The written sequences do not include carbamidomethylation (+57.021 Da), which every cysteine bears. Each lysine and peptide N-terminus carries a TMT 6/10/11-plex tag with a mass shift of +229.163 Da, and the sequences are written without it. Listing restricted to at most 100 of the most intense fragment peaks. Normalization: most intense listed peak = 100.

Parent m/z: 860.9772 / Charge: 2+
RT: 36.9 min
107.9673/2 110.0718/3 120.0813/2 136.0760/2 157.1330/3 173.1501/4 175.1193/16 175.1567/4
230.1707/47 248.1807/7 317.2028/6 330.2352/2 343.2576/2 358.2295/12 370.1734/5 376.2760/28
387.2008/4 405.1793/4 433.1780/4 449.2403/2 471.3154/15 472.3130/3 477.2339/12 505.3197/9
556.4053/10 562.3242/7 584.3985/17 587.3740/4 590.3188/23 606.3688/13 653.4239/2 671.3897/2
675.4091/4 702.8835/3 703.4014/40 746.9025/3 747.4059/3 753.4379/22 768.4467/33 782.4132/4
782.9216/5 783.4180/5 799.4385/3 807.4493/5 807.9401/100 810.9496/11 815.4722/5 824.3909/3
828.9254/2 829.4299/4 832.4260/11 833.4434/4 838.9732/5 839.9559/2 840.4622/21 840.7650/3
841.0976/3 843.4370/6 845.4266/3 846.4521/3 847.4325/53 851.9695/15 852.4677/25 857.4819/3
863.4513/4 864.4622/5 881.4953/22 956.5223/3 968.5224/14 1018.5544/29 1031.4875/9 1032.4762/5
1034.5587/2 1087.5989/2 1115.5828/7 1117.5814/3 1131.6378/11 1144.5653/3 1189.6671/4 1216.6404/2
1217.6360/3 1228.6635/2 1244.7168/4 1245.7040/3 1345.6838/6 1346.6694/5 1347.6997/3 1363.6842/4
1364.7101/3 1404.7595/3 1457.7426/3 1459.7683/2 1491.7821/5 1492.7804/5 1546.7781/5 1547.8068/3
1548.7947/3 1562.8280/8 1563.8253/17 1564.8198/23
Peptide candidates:
#1 SCLLHQFTEK (prob. 99%)
Mods: only the fixed ones; Calculated monoisotopic mass: 1719.9384 Da; Matched intensity: 42%; Cleavages seen: 9 of 9; Source protein: Ras-related protein Rab-14 (Rab14, P61107); Protein's organism: Rattus norvegicus; Neutral mass: 1719.940 Da; Residues whose order the peaks leave open: none
Annotated peaks: Imm-H = 110.0718, Imm-F = 120.0813, whole tag = 230.1707, b1 = 317.2028, y1 = 376.2760, a2 = 449.2403, b2 = 477.2339, y2 = 505.3197, a3 = 562.3242, b3 = 590.3188, y3 = 606.3688, a4 = 675.4091, y9 2+ = 702.8835, b4 = 703.4014, y4 = 753.4379, b5 = 840.4622, prec-H2O 2+ = 851.9695, prec-NH3 2+ = 852.4677, y5-NH3 = 864.4622, y5 = 881.4953, b6 = 968.5224, y6 = 1018.5544, a7 = 1087.5989, b7 = 1115.5828, y7 = 1131.6378, b8 = 1216.6404, b8 isotope = 1217.6360, y8 = 1244.7168, b9 = 1345.6838, y9 = 1404.7595

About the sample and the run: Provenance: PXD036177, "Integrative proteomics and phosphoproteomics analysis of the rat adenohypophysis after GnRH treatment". Organism(s): Rattus norvegicus. The sample: material: adenohypophysis; multiplexed conditions: negative control and GnRH (gonadorelin) treated. Enzymatic digestion was performed using trypsin. Instrument = Q Exactive HF; fragmentation = HCD.